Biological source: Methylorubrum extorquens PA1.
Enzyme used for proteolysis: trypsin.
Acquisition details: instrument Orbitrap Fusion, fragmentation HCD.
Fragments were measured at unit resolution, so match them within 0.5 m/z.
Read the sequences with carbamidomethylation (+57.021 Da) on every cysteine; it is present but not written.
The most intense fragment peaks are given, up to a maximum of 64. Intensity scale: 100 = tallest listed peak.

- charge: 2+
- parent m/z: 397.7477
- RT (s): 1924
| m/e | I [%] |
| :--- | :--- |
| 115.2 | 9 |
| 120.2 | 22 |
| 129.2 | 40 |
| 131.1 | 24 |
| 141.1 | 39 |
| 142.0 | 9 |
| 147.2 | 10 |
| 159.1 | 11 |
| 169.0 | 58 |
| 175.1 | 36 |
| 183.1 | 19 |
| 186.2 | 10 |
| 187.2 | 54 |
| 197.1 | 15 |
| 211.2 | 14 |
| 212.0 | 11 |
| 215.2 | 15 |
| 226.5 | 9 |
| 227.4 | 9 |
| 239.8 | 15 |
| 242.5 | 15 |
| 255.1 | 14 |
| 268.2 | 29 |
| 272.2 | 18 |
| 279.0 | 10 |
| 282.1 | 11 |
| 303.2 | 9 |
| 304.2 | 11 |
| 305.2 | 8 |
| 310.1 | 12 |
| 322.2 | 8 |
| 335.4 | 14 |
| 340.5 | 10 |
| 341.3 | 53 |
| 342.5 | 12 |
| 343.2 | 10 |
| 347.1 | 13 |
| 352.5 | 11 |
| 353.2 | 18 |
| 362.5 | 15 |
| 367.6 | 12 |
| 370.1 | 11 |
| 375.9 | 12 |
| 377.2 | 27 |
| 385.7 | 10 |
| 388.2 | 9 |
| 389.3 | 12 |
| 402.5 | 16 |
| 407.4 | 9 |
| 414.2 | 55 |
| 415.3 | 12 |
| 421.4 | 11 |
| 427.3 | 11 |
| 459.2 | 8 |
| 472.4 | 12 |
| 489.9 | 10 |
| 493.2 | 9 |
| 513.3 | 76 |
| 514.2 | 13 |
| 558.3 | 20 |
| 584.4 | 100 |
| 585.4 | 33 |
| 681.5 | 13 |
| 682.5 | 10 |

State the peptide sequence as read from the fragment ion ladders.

Charge 2+ and m/z 397.7477 put the neutral mass of the precursor at 793.481 Da.

Beginning at water plus a proton (19.018), read the y ions from the C-terminus:
y1 175.1: +156.1 = R
y2 272.2: +97.1 = P
y3 343.2: +71.0 = A
y4 414.2: +71.0 = A
y5 513.3: +99.1 = V
y6 584.4: +71.1 = A
y7 681.5: +97.1 = P
Taking the last y ion from MH+ leaves 113.0 = L/I

We match the spectrum to LPAVAAPR, calculated mass 793.481 Da. The mass differences alone cannot distinguish L from I.

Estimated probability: 0.99
Ions assigned: 175.1 (y1), 272.2 (y2), 343.2 (y3), 414.2 (y4), 513.3 (y5), 584.4 (y6), 681.5 (y7), 341.3 (y7(2+)), 211.2 (b2), 255.1 (y2-17), 183.1 (a2), 415.3 (y4 isotope), 514.2 (y5 isotope), 585.4 (y6 isotope)